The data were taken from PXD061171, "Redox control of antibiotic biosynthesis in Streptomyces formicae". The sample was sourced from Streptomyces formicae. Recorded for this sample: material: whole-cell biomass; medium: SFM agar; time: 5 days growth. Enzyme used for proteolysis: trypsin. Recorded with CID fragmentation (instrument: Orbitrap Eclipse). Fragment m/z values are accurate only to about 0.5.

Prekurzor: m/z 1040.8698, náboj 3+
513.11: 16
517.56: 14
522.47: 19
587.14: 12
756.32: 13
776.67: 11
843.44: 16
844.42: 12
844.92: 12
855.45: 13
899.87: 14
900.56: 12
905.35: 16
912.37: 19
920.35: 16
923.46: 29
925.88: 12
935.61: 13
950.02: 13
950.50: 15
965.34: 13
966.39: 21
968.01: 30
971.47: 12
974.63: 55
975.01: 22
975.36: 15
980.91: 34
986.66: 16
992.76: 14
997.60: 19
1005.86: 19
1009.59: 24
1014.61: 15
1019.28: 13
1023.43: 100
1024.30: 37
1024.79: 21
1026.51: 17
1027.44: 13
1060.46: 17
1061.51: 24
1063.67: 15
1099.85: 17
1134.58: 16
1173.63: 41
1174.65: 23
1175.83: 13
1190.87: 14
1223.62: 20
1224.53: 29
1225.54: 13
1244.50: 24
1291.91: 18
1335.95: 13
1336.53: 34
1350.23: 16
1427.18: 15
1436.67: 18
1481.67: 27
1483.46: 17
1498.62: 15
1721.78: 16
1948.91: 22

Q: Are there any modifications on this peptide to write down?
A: Yes, it carries a TMTpro tag on the N-terminus, carbamidomethylation on C18 and a TMTpro tag on K23.

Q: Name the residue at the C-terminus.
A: Lysine, i.e. K.

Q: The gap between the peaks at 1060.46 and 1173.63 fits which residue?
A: Gap of 113.17 observed, consistent with residue mass 113.08 for leucine or isoleucine (L/I).

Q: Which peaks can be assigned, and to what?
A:
522.47 → y2
1223.62 → y9
1721.78 → y14
925.88 → y15(2+)
974.63 → y16(2+)
1099.85 → y18(2+)
923.46 → b5
1060.46 → b6
1173.63 → b7
843.44 → b12(2+)
899.87 → b13(2+)
1134.58 → y8-H2O
1335.95 → b22(2+) or y22-H2O(2+)
1174.65 → b7 isotope

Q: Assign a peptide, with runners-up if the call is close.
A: [+304.2071]-QEVFDHIPENGDLVADGC[+57.0215]GQLAK[+304.2071]
Confidence in the match: 99%